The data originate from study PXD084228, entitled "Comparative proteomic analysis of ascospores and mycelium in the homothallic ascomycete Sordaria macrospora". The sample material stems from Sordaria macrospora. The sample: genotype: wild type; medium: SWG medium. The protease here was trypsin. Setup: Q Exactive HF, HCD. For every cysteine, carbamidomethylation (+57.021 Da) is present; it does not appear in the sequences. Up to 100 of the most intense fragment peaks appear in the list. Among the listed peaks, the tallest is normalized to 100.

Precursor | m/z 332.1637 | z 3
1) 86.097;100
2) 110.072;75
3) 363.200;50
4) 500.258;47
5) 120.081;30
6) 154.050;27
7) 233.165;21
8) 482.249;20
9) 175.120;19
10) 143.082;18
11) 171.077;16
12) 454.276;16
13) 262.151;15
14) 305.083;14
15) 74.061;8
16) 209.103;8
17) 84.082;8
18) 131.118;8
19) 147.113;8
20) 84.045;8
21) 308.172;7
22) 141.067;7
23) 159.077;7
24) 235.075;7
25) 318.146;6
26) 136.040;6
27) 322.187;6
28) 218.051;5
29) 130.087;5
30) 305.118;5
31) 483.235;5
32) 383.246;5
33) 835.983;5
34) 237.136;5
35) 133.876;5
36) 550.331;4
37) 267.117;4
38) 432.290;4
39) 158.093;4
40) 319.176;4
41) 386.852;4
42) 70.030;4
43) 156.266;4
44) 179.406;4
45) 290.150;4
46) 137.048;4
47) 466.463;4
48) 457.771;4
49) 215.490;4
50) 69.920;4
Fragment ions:
mz,ion
74.061,immonium T
86.097,immonium L/I
110.072,immonium H
120.081,immonium F
158.093,y1-NH3+
171.077,b2-CH4SO+
175.120,y1+
235.075,b2+
262.151,y2+
318.146,b3-CH4SO+
363.200,y3+
482.249,y4-H2O+
483.235,y4-NH3+
500.258,y4+
Possible peptides: {"SM[Oxidation]FIHTSR": "confident, 98%"}
Modified residues: oxidation on M2 | Matched intensity: 61% | Backbone bonds with an ion: 5 of 7 | Protein match: Large ribosomal subunit protein uL3 (SMACR_04198, A0A8S8ZHN6) | Location: 342-349 | Taxon: Sordaria macrospora | Measured neutral mass: 993.469 Da | Residues whose order the peaks leave open: S1-M2, F3-I4